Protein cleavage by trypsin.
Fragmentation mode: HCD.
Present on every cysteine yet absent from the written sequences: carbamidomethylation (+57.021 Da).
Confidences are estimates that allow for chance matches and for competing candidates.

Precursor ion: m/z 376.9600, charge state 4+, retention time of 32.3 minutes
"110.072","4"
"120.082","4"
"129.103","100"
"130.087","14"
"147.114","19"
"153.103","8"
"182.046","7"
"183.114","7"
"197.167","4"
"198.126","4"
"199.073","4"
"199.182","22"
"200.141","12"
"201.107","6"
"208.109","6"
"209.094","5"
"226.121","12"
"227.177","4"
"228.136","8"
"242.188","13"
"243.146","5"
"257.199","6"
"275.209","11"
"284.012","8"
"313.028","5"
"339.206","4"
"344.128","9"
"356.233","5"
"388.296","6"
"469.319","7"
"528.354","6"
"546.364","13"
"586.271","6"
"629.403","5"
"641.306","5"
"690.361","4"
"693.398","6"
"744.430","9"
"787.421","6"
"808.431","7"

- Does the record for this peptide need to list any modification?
  Yes, record oxidation on M8.

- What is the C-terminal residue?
  Residue: lysine (K).

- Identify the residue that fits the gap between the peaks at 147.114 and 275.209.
  The residue mass of lysine (K) is 128.095, which matches the gap of 128.095.

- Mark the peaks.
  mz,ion
147.114,y1 +K
275.209,y2 +K
388.296,y3 +I
546.364,y5 +GT
693.398,y6 +M[Oxidation]
808.431,y7 +D
227.177,b2 +II
469.319,b4 +KN
129.103,y1-H2O
130.087,y1-NH3
257.199,y2-H2O
528.354,y5-H2O
629.403,y6-CH4SO
744.430,y7-CH4SO
199.182,a2
344.128,internal-PMD
356.233,internal-IKN

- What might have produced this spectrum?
  IIKNPMDM[Oxidation]GTIKK
Certainty: high